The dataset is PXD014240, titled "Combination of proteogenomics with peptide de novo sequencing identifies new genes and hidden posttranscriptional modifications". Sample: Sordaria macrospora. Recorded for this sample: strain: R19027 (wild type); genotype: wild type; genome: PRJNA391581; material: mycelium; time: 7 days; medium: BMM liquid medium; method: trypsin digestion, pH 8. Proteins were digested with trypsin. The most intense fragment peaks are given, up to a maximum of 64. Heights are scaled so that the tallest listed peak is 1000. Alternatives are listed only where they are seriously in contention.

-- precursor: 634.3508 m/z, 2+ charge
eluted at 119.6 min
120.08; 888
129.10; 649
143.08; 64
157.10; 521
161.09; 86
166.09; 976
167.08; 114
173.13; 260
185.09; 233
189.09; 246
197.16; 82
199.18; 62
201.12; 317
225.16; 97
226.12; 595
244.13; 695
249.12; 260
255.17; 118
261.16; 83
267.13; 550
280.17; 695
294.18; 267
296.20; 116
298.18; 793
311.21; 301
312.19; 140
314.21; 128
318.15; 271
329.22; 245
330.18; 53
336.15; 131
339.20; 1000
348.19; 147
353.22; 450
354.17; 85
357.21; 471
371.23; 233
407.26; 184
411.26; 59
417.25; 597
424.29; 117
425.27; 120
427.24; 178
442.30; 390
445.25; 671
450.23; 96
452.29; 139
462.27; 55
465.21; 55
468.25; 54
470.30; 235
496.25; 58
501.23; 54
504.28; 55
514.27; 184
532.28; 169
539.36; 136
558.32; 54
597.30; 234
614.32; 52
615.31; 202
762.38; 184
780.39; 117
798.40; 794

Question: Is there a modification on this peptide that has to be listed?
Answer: None.

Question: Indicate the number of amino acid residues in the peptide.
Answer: It has 12 residues.

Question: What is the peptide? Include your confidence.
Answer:
* GVSLLPSLFSTF 0.99

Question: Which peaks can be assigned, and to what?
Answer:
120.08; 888 F immonium
129.10; 649 a2
143.08; 64 unassigned
157.10; 521 b2
161.09; 86 int(ST-CO)
166.09; 976 y1
167.08; 114 int(PS-H2O)
173.13; 260 int(SL-CO)
185.09; 233 int(PS)
189.09; 246 int(ST)
197.16; 82 unassigned
199.18; 62 unassigned
201.12; 317 int(SL)
225.16; 97 unassigned
226.12; 595 b3-H2O
244.13; 695 b3
249.12; 260 y2-H2O
255.17; 118 unassigned
261.16; 83 int(LF)
267.13; 550 y2
280.17; 695 int(LPS-H2O)
294.18; 267 unassigned
296.20; 116 int(SLL-H2O)
298.18; 793 int(LPS)
311.21; 301 unassigned
312.19; 140 unassigned
314.21; 128 int(SLL)
318.15; 271 unassigned
329.22; 245 a4
330.18; 53 int(SLF-H2O)
336.15; 131 y3-H2O
339.20; 1000 b4-H2O
348.19; 147 int(SLF)
353.22; 450 unassigned
354.17; 85 y3
357.21; 471 b4
371.23; 233 unassigned
407.26; 184 unassigned
411.26; 59 int(SLLP)
417.25; 597 unassigned
424.29; 117 unassigned
425.27; 120 unassigned
427.24; 178 unassigned
442.30; 390 a5
445.25; 671 int(PSLF)
450.23; 96 unassigned
452.29; 139 b5-H2O
462.27; 55 unassigned
465.21; 55 unassigned
468.25; 54 unassigned
470.30; 235 b5
496.25; 58 unassigned
501.23; 54 y4
504.28; 55 unassigned
514.27; 184 unassigned
532.28; 169 int(PSLFS)
539.36; 136 unassigned
558.32; 54 unassigned
597.30; 234 unassigned
614.32; 52 y5
615.31; 202 unassigned
762.38; 184 unassigned
780.39; 117 y7-H2O
798.40; 794 y7